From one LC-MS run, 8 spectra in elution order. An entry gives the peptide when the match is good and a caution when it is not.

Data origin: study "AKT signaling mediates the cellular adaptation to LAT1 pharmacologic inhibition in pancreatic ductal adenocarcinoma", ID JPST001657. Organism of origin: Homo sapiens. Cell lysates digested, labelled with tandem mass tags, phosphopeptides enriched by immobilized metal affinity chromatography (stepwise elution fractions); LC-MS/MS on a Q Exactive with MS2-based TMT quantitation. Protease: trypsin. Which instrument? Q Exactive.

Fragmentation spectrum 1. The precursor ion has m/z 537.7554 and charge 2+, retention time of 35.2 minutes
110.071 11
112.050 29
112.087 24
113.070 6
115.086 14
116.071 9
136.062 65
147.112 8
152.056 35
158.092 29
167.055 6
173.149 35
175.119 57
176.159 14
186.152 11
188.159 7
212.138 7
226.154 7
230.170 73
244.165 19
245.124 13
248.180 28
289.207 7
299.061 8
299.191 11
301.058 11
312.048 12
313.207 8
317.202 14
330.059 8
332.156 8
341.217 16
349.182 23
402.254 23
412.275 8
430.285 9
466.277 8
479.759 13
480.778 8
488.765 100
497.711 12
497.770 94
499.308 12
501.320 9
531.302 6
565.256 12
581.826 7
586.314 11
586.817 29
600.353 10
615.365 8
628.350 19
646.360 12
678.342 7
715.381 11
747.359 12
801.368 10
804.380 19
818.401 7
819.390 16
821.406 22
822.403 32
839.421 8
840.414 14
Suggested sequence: [TMT6plex]-S[Phospho]ISESSR
Reliability: 70%
Not ruled out: [TMT6plex]-SIS[Phospho]ESSR - 25%
The site of the modification is ambiguous.
Explained peaks for the first candidate: 175.119 -> y1 +R; 349.182 -> y3 +SS; 565.256 -> y5 +SE; 678.342 -> y6 +I; 158.092 -> y1-NH3; 245.124 -> y2-NH3; 332.156 -> y3-NH3; 412.275 -> b2-H3PO4; 499.308 -> b3-H3PO4; 628.350 -> b4-H3PO4; 715.381 -> b5-H3PO4; 488.765 -> p-H3PO4(2+); 112.087 -> imm(R-NH3); 230.170 -> whole tag

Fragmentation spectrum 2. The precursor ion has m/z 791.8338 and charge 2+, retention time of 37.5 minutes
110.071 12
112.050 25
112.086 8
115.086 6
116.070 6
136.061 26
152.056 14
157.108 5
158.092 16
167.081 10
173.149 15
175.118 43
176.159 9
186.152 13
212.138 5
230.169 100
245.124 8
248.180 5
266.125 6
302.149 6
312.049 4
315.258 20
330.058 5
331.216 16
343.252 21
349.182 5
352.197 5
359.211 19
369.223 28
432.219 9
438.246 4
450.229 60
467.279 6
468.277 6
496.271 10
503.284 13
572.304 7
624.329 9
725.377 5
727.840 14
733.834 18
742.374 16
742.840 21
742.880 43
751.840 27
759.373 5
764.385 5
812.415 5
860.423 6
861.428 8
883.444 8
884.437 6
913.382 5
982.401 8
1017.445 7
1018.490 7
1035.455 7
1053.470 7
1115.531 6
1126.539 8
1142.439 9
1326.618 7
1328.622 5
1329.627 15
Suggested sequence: [TMT6plex]-LC[Carbamidomethyl]S[Phospho]SSSSDTSSR
Reliability: 90%
Not ruled out: nothing close
Explained peaks: 175.118 -> y1 +R; 349.182 -> y3 +SS; 450.229 -> y4 +T; 913.382 -> y9; 343.252 -> b1 +[TMT6plex]-L; 503.284 -> b2 +C[Carbamidomethyl]; 157.108 -> y1-H2O; 158.092 -> y1-NH3; 245.124 -> y2-NH3; 432.219 -> y4-H2O; 982.401 -> y10-H3PO4; 1142.439 -> y11-H3PO4; 572.304 -> b3-H3PO4; 1035.455 -> b8-H3PO4; 315.258 -> a1; 742.840 -> p-H3PO4(2+); 112.086 -> imm(R-NH3); 230.169 -> whole tag

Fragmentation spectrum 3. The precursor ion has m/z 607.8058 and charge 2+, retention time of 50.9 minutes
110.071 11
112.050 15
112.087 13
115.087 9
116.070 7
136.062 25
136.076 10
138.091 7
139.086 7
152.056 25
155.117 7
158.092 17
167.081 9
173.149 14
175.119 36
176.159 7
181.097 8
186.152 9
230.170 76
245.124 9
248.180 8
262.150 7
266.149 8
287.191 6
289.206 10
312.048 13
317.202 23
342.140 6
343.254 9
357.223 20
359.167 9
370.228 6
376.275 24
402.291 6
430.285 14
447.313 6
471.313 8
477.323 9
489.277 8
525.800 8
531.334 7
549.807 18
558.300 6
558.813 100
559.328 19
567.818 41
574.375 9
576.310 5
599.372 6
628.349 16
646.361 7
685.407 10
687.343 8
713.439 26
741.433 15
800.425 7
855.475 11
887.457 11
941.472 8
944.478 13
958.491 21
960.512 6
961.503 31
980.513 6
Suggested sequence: [TMT6plex]-SLES[Phospho]INSR
Reliability: 99%
Not ruled out: nothing close
Explained peaks: 175.119 -> y1 +R; 262.150 -> y2 +S; 489.277 -> y4 +IN; 317.202 -> b1 +[TMT6plex]-S; 430.285 -> b2 +L; 559.328 -> b3 +E; 158.092 -> y1-NH3; 245.124 -> y2-NH3; 359.167 -> y3-NH3; 558.300 -> y5-H3PO4; 687.343 -> y6-H3PO4; 800.425 -> y7-H3PO4; 628.349 -> b4-H3PO4; 741.433 -> b5-H3PO4; 855.475 -> b6-H3PO4; 289.206 -> a1; 402.291 -> a2; 531.334 -> a3; 558.813 -> p-H3PO4(2+); 112.087 -> imm(R-NH3); 230.170 -> whole tag

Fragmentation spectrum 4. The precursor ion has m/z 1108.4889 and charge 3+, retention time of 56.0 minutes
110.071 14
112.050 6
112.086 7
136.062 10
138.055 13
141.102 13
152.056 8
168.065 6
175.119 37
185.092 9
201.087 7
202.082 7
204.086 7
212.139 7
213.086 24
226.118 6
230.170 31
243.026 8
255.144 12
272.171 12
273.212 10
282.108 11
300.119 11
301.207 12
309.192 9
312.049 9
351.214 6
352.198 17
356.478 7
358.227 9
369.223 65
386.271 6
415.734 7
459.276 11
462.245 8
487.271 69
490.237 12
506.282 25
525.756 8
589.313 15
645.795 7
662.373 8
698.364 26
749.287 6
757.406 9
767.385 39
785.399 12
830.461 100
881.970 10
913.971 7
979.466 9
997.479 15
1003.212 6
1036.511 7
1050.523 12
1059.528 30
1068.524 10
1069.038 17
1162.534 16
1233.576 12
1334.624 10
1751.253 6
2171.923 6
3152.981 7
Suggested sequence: [TMT6plex]-AGEPNSPDAEEANS[Phospho]PDVTAGC[Carbamidomethyl]DPAGVHPPR
Reliability: 95%
Not ruled out: nothing close
Explained peaks: 175.119 -> y1 +R; 272.171 -> y2 +P; 369.223 -> y3 +P; 506.282 -> y4 +H; 662.373 -> y6 +GV; 830.461 -> y8 +PA; 415.734 -> y8(2+); 1162.534 -> y11 +GC[Carbamidomethyl]D; 1233.576 -> y12 +A; 1334.624 -> y13 +T; 301.207 -> b1 +[TMT6plex]-A; 358.227 -> b2 +G; 487.271 -> b3 +E; 698.364 -> b5 +PN; 785.399 -> b6 +S; 997.479 -> b8 +PD; 255.144 -> y2-NH3; 351.214 -> y3-H2O; 352.198 -> y3-NH3; 767.385 -> b6-H2O; 979.466 -> b8-H2O; 273.212 -> a1; 459.276 -> a3; 757.406 -> a6; 185.092 -> int SP; 201.087 -> int AE; 202.082 -> int NS; 213.086 -> int PD; 226.118 -> int PAG; 282.108 -> int SPD-H2O; 300.119 -> int SPD; 462.245 -> int PAGVH; 110.071 -> imm(H); 112.086 -> imm(R-NH3); 230.170 -> whole tag

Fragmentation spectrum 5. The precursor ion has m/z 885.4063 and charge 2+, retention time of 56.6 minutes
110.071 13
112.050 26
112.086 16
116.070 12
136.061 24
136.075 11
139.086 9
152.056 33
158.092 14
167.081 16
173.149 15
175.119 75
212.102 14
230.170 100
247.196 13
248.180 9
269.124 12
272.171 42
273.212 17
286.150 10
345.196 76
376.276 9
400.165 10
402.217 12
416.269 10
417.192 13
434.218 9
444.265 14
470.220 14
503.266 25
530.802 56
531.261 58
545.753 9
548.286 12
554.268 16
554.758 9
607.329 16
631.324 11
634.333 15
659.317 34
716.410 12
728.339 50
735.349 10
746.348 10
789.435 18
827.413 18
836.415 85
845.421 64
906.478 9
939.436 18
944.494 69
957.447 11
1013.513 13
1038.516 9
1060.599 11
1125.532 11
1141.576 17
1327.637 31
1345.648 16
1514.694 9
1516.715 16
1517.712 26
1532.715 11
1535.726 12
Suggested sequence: [TMT6plex]-DGEQS[Phospho]PNVSLMQR
Reliability: 99%
Not ruled out: nothing close
Explained peaks: 175.119 -> y1 +R; 434.218 -> y3 +MQ; 634.333 -> y5 +SL; 944.494 -> y8 +PNV; 345.196 -> b1 +[TMT6plex]-D; 402.217 -> b2 +G; 531.261 -> b3 +E; 659.317 -> b4 +Q; 158.092 -> y1-NH3; 286.150 -> y2-NH3; 417.192 -> y3-NH3; 1013.513 -> y9-H3PO4; 1141.576 -> y10-H3PO4; 1327.637 -> y12-H3PO4; 728.339 -> b5-H3PO4; 939.436 -> b7-H3PO4; 1125.532 -> b9-H3PO4; 503.266 -> a3; 631.324 -> a4; 836.415 -> p-H3PO4(2+); 212.102 -> int PN; 112.086 -> imm(R-NH3); 230.170 -> whole tag

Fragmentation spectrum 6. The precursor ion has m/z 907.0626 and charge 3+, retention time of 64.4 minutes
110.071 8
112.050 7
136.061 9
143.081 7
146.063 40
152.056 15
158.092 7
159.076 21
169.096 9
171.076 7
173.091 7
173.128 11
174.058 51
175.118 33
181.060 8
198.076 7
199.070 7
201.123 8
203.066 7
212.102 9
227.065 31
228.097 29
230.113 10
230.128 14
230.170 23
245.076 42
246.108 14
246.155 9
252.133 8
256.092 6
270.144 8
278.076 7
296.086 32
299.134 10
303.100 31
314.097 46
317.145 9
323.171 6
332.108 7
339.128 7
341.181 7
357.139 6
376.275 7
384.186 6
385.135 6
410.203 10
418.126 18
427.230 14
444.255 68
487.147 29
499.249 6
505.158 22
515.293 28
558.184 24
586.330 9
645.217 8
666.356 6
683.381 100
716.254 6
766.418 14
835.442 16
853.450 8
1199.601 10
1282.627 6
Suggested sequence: [Acetyl]-MEDSASASLSSAAATGTSTST[Phospho]PAAPTAR
Reliability: 75%
Not ruled out: another sequence or form - 25%
Explained peaks: 175.118 -> y1 +R; 246.155 -> y2 +A; 444.255 -> y4 +PT; 515.293 -> y5 +A; 586.330 -> y6 +A; 683.381 -> y7 +P; 174.058 -> b1 +[Acetyl]-M; 303.100 -> b2 +E; 418.126 -> b3 +D; 505.158 -> b4 +S; 158.092 -> y1-NH3; 427.230 -> y4-NH3; 666.356 -> y7-NH3; 766.418 -> y8-H3PO4; 853.450 -> y9-H3PO4; 1199.601 -> y13-H3PO4; 487.147 -> b4-H2O; 558.184 -> b5-H2O; 645.217 -> b6-H2O; 716.254 -> b7-H2O; 146.063 -> a1; 143.081 -> int AA; 159.076 -> int SA; 169.096 -> int PA; 173.091 -> int AT; 173.128 -> int SL-CO; 201.123 -> int SL; 203.066 -> int DS; 212.102 -> int ASA-H2O; 227.065 -> int ED-H2O; 228.097 -> int SAS-H2O; 230.113 -> int ASA; 245.076 -> int ED; 246.108 -> int SAS; 252.133 -> int APT-H2O; 270.144 -> int APT; 314.097 -> int EDS-H2O; 317.145 -> int SASA; 332.108 -> int EDS; 341.181 -> int AAPT

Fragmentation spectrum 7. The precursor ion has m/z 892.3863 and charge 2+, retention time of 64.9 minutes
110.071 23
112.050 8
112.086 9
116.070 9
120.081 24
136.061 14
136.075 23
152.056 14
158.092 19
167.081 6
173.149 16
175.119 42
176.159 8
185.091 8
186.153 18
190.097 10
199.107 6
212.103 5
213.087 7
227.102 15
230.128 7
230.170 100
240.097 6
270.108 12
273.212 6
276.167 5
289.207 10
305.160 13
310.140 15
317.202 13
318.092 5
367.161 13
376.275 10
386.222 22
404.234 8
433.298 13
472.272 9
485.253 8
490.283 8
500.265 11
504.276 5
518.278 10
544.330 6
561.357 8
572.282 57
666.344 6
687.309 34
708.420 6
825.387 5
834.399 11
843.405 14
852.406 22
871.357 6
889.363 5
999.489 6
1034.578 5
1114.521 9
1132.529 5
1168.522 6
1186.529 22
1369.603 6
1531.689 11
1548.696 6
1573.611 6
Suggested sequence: [TMT6plex]-SSNPS[Phospho]ISDDSYFR
Reliability: 65%
Not ruled out: [TMT6plex]-SSNPSIS[Phospho]DDSYFR - 30%
The site of the modification is ambiguous.
Explained peaks for the first candidate: 175.119 -> y1 +R; 485.253 -> y3 +YF; 572.282 -> y4 +S; 687.309 -> y5 +D; 889.363 -> y7 +SD; 317.202 -> b1 +[TMT6plex]-S; 404.234 -> b2 +S; 518.278 -> b3 +N; 158.092 -> y1-NH3; 305.160 -> y2-NH3; 871.357 -> y7-H2O; 1168.522 -> y10-H3PO4; 1369.603 -> y12-H3PO4; 386.222 -> b2-H2O; 500.265 -> b3-H2O; 999.489 -> b8-H3PO4; 1114.521 -> b9-H3PO4; 289.207 -> a1; 490.283 -> a3; 843.405 -> p-H3PO4(2+); 212.103 -> int NP; 318.092 -> int SDD; 112.086 -> imm(R-NH3); 120.081 -> imm(F); 136.075 -> imm(Y); 230.170 -> whole tag

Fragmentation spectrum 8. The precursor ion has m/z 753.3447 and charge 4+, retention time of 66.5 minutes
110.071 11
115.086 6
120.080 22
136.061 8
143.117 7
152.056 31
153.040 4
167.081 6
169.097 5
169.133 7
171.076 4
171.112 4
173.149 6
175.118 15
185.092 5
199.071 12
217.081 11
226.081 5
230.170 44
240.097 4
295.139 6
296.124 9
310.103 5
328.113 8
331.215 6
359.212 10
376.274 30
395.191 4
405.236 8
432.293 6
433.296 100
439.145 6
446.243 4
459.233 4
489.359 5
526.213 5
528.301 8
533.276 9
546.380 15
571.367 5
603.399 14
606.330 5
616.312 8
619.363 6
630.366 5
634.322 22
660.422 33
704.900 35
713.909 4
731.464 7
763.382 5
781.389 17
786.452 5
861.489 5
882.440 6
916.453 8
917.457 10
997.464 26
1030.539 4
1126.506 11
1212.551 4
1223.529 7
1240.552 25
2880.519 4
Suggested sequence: [TMT6plex]-ESSTFTDENPSETEES[Phospho]EAAGGIGK[TMT6plex]
Reliability: 40%
Not ruled out: [TMT6plex]-ESSTFTDENPS[Phospho]ETEESEAAGGIGK[TMT6plex] - 35%; [TMT6plex]-ESSTFTDENPSET[Phospho]EESEAAGGIGK[TMT6plex] - 25%
The site of the modification is ambiguous.
Explained peaks for the first candidate: 376.274 -> y1 +K[TMT6plex]; 433.296 -> y2 +G; 546.380 -> y3 +I; 603.399 -> y4 +G; 660.422 -> y5 +G; 731.464 -> y6 +A; 359.212 -> b1 +[TMT6plex]-E; 446.243 -> b2 +S; 533.276 -> b3 +S; 634.322 -> b4 +T; 781.389 -> b5 +F; 882.440 -> b6 +T; 997.464 -> b7 +D; 1126.506 -> b8 +E; 1240.552 -> b9 +N; 616.312 -> b4-H2O; 763.382 -> b5-H2O; 1223.529 -> b9-NH3; 331.215 -> a1; 606.330 -> a4; 1212.551 -> a9; 143.117 -> int GI-CO; 167.081 -> int PS-H2O; 171.112 -> int GI; 185.092 -> int PS; 199.071 -> int TD-H2O; 217.081 -> int TD; 120.080 -> imm(F); 230.170 -> whole tag